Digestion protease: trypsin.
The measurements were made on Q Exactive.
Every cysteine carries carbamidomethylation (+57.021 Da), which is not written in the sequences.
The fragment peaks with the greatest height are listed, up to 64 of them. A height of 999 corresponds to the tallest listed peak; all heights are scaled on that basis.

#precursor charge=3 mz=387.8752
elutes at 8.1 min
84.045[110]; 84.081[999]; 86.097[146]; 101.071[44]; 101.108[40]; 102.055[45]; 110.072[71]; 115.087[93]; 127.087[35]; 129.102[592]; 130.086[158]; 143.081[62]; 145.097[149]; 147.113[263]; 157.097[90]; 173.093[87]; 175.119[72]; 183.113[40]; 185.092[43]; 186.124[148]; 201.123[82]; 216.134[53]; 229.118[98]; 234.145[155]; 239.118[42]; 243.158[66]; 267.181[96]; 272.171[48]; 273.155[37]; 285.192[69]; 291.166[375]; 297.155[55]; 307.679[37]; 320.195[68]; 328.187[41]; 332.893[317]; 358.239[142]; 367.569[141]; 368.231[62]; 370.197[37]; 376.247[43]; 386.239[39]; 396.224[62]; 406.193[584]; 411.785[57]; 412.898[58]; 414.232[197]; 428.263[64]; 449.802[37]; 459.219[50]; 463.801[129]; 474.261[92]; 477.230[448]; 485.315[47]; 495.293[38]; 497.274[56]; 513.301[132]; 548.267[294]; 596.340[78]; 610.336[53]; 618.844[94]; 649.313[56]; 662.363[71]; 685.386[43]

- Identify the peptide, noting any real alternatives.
  GKVEVTAADGSK
Confidence: near certain, 99%
Not ruled out: n/a

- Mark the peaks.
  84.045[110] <E-H2O immonium>; 84.081[999] <K-NH3 immonium>; 86.097[146] <?>; 101.071[44] <?>; 101.108[40] <K immonium>; 102.055[45] <E immonium>; 110.072[71] <?>; 115.087[93] <internal AA-CO>; 127.087[35] <?>; 129.102[592] <y(1)-H2O>; 130.086[158] <y(1)-NH3>; 143.081[62] <internal AA>; 145.097[149] <internal TA-CO>; 147.113[263] <y(1)>; 157.097[90] <?>; 173.093[87] <internal TA>; 175.119[72] <?>; 183.113[40] <internal VT-H2O>; 185.092[43] <?>; 186.124[148] <b(2)>; 201.123[82] <internal VT>; 216.134[53] <y(2)-H2O>; 229.118[98] <internal VE>; 234.145[155] <y(2)>; 239.118[42] <y(5)++>; 243.158[66] <?>; 267.181[96] <b(3)-H2O>; 272.171[48] <?>; 273.155[37] <y(3)-H2O>; 285.192[69] <b(3)>; 291.166[375] <y(3)>; 297.155[55] <?>; 307.679[37] <b(6)++>; 320.195[68] <?>; 328.187[41] <internal VEV>; 332.893[317] <?>; 358.239[142] <?>; 367.569[141] <?>; 368.231[62] <?>; 370.197[37] <?>; 376.247[43] <?>; 386.239[39] <a(4)>; 396.224[62] <b(4)-H2O>; 406.193[584] <y(4)>; 411.785[57] <?>; 412.898[58] <?>; 414.232[197] <b(4)>; 428.263[64] <?>; 449.802[37] <?>; 459.219[50] <y(5)-H2O>; 463.801[129] <?>; 474.261[92] <?>; 477.230[448] <y(5)>; 485.315[47] <?>; 495.293[38] <b(5)-H2O>; 497.274[56] <?>; 513.301[132] <b(5)>; 548.267[294] <y(6)>; 596.340[78] <b(6)-H2O>; 610.336[53] <?>; 618.844[94] <?>; 649.313[56] <y(7)>; 662.363[71] <?>; 685.386[43] <b(7)>

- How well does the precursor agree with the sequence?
  The computed m/z is 387.8752; the error is therefore 0.0 ppm.

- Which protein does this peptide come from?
  Dihydrolipoyl dehydrogenase (lpdA, Q1D4M9), residues 121 to 132.

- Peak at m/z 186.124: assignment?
  m/z 186.124 represents b(2), namely the first 2 residues (GK), charge 1+.